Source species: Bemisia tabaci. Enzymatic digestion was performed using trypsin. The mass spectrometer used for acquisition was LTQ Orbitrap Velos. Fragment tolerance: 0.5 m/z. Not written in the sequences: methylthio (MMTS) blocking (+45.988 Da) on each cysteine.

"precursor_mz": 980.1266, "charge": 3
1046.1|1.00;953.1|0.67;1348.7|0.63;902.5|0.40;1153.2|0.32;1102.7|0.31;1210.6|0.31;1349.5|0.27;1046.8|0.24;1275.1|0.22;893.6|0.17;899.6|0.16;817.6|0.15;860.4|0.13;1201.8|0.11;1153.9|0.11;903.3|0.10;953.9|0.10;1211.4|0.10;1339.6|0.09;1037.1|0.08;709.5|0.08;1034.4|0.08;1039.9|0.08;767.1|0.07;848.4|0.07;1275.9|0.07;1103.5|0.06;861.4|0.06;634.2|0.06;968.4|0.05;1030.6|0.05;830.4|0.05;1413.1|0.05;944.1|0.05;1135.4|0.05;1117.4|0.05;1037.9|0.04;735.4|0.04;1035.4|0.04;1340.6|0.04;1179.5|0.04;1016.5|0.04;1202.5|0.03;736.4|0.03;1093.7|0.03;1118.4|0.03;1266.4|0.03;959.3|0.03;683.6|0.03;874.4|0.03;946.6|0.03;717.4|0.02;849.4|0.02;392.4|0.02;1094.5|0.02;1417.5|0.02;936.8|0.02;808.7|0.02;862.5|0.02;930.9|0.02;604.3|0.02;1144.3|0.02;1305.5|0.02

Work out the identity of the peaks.
860.4  y8
1030.6  y10 +GL
1179.5  y11 +C
1417.5  y13 +TH
709.5  y13(2+)
767.1  y14(2+) +D
817.6  y15(2+) +T
902.5  y17(2+) +GL
953.1  y18(2+) +T
1046.1  y19(2+) +W
1102.7  y20(2+) +L
1153.2  y21(2+) +T
1210.6  y22(2+) +D
1275.1  y23(2+) +E
1348.7  y24(2+) +F
899.6  y24(3+)
1413.1  y25(2+) +E
634.2  b5
735.4  b6 +T
848.4  b7 +L
1034.4  b8 +W
1135.4  b9 +T
1039.9  b18(2+)
1153.9  b20(2+) +PM
1037.1  y19-18(2+)
1201.8  y22-18(2+)
1339.6  y24-18(2+)
717.4  b6-18
830.4  b7-18
1016.5  b8-18
1117.4  b9-18
893.6  y17-18(2+) or y24-18(3+)
849.4  b7 iso1
861.4  y8 iso1
1035.4  b8 iso1
1118.4  b9-18 iso1

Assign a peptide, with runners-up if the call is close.
1) IEFEDTLWTGLTDTHCGLPMALTAEK: 99%